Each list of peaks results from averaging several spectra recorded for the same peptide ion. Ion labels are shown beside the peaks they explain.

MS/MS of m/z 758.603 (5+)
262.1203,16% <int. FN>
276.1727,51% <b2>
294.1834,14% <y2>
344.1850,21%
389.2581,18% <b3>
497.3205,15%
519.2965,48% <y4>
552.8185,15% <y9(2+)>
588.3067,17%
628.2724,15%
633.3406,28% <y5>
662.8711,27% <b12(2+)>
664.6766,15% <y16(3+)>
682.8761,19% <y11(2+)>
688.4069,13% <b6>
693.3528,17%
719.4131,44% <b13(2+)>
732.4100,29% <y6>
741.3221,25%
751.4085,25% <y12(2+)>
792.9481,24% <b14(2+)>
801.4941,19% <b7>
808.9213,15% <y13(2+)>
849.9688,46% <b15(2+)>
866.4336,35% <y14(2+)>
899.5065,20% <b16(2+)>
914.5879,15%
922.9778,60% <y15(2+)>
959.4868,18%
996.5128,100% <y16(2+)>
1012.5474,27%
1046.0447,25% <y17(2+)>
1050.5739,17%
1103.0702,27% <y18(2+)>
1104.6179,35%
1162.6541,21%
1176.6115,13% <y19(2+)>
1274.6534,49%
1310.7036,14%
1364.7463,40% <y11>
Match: FKLDALLIHSGELFNVFLDDHPYPFKVNPQFK - high
Formula: C183H266N42O46
Monoisotopic mass: 3787.9766 Da
Protein: Xaa-Pro dipeptidase (pepQ, P21165)
Species: Escherichia coli
Residues the ladder does not order: F1-K2, D4-L6, I8-E12, P22-Y23, P24-K26, P29-Q30, F31-K32

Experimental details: Material from Escherichia coli was analysed. MS/MS fragmentation: HCD.